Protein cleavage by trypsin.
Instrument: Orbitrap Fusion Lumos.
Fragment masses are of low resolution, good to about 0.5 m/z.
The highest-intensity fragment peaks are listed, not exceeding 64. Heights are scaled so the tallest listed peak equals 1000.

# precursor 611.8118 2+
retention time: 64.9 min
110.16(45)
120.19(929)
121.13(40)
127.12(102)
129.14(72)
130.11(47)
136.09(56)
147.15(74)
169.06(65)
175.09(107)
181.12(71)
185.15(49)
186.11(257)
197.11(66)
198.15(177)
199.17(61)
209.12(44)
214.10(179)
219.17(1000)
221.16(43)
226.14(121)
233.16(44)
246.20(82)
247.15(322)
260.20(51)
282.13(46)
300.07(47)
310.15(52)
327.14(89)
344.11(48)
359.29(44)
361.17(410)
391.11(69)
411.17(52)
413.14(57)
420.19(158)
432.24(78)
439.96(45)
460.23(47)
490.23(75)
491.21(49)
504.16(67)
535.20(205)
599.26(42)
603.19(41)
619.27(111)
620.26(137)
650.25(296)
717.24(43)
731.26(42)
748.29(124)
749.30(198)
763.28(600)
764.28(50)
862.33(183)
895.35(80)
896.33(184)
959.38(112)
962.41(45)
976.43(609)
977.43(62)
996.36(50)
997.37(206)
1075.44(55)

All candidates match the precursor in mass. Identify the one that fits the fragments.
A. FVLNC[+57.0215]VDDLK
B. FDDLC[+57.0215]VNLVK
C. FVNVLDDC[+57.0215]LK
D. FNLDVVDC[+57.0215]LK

C - FVNVLDDC[+57.0215]LK.

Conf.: very high, 99%
Interpreted peaks: 147.15 y_1; 260.20 y_2; 420.19 y_3; 535.20 y_4; 650.25 y_5; 763.28 y_6; 862.33 y_7; 976.43 y_8; 1075.44 y_9; 247.15 b_2; 361.17 b_3; 460.23 b_4; 129.14 y_1-H2O; 959.38 y_8-NH3; 344.11 b_3-NH3; 219.17 a_2; 432.24 a_4; 764.28 y_6 13C; 977.43 y_8 13C